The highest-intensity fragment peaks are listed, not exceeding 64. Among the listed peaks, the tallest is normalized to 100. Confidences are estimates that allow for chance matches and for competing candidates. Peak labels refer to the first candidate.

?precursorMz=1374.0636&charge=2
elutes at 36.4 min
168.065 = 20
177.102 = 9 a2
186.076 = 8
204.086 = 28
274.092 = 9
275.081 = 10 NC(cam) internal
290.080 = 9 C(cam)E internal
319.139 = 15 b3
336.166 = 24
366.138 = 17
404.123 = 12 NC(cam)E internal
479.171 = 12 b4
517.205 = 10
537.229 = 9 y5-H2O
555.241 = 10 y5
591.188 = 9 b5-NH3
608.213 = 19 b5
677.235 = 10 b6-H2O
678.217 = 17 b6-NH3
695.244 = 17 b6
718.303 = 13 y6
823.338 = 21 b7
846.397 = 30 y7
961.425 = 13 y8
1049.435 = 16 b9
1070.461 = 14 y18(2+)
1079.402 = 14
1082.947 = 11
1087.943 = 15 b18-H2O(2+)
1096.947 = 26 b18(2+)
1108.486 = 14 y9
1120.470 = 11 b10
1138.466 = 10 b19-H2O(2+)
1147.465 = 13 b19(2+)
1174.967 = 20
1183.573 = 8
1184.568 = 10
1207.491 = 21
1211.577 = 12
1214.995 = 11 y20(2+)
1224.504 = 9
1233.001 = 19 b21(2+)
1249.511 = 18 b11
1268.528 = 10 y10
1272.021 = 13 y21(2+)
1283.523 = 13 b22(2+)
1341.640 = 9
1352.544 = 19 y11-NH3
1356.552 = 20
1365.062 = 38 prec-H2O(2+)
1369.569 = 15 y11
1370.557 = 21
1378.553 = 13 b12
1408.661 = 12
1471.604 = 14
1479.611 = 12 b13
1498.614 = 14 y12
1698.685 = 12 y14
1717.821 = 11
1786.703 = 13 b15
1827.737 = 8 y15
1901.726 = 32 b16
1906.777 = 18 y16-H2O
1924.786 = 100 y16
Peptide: GFNC(cam)ESKPEAEETC(cam)FDKYTGNTY
Confidence: 0.99
Mods: carbamidomethylation on C4 and carbamidomethylation on C14
Formula: C117H167N29O44S2
Calculated mass: 2746.1163 Da
Mass error: -1.3 ppm
Share of listed intensity explained: 70%
Source protein: Fibronectin (FN1, P02751)
Termini: one end was not made by the enzyme

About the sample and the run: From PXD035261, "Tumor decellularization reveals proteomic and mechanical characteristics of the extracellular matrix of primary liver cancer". organism=Homo sapiens. The study characterizes the extracellular matrix of primary liver cancers (hepatocellular carcinoma and cholangiocarcinoma) by decellularizing tumor and adjacent liver tissue and profiling the matrix proteome, alongside mechanical testing. Tumor and adjacent non-tumor matrix scaffolds from patients were analyzed by label-free proteomics, some with repeat injections. The enzyme used for digestion was trypsin. Instrument: Orbitrap Fusion Lumos (fragmentation by HCD).